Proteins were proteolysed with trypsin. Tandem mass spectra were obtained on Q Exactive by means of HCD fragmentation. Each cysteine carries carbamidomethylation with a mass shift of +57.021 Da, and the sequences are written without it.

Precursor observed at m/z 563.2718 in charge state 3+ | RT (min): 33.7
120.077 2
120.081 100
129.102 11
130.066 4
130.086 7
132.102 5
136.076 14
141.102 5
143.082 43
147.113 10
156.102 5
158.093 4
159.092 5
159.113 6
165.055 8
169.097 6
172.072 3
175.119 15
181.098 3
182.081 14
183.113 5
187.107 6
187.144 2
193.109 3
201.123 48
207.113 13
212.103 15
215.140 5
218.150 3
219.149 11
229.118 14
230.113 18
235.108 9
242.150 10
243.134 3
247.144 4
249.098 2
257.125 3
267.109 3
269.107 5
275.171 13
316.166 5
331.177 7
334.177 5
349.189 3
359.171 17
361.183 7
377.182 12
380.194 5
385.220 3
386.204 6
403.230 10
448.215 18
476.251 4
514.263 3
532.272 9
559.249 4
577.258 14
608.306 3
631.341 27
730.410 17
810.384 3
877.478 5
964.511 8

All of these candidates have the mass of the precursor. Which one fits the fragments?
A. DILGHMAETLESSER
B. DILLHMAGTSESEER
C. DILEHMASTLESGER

Option C.

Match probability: 0.99
Peaks accounted for: {"y_1-NH3": 158.093, "y_1": 175.119, "y_3²⁺": 181.098, "a_2": 201.123, "b_2": 229.118, "y_3": 361.183, "internal LEH": 380.194, "y_4": 448.215, "y_5-H2O": 559.249, "y_5": 577.258, "b_5": 608.306, "b_7": 810.384}